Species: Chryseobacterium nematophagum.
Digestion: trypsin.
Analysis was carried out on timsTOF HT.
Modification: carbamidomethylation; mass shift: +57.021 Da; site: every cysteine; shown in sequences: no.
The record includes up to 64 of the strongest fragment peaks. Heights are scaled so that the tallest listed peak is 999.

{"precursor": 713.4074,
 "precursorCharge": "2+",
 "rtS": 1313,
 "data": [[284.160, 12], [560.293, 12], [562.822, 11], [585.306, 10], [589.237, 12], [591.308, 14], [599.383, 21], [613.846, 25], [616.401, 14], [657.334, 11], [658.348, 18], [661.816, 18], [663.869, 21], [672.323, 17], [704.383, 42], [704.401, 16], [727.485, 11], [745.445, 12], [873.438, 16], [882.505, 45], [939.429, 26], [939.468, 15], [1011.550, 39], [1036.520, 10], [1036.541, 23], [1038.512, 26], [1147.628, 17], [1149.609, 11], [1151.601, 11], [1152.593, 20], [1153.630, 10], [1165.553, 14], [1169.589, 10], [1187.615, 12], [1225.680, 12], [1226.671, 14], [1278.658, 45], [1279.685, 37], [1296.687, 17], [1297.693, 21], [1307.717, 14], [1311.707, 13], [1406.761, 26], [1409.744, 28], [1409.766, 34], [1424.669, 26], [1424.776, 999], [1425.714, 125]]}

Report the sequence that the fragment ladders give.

From precursor m/z 713.4074 and charge 2+, the neutral mass comes to 1424.800 Da.

The y ions, taken from the C-terminus, build up from water plus a proton (19.018):
y? 616.401: +597.383 = a gap (residues unknown)
y? 745.445: +129.044 = E
y? 882.505: +137.060 = H
y? 1011.550: +129.045 = E
y? 1225.680: +214.130 = a gap, perhaps L/I + T
Remainder from the last y ion to MH+: 200.13 = a gap, perhaps L/I + S, or T + V

b ions read from the N-terminal end; the starting point is a proton (1.007):
b? 939.429: +938.422 = a gap (residues unknown)
b? 1038.512: +99.083 = V
b? 1151.601: +113.089 = L/I
b? 1279.685: +128.084 = K
Mass difference, last b ion to MH+ minus H2O: 128.11 = K

Between the cleavages of b 939.429 and y 616.401, by the precursor mass: 129.02 = E

Together the steps give [200.13][214.130]EHEEVLKK, with each open stretch written as its mass. L stands for leucine or isoleucine, which have the same mass.

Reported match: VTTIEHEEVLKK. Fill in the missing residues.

200.13: VT, 200.116 by calculation
214.130: TI, 214.132 by calculation
Whole peptide: calculated 1424.787 Da, measured 1424.800.

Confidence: 0.99
Peak assignments: y(7) (882.505) | y(8) (1011.550) | b(11) (1279.685) | b(9) (1038.512) | b(8) (939.429) | y(5)-NH3 (599.383) | y(11)^2 (663.869) | precursor-H2O^2 (704.401) | y(5) (616.401) | y(6) (745.445) | y(10) (1225.680) | b(3)-H2O (284.160) | y(9)^2 (562.822) | b(10) (1151.601)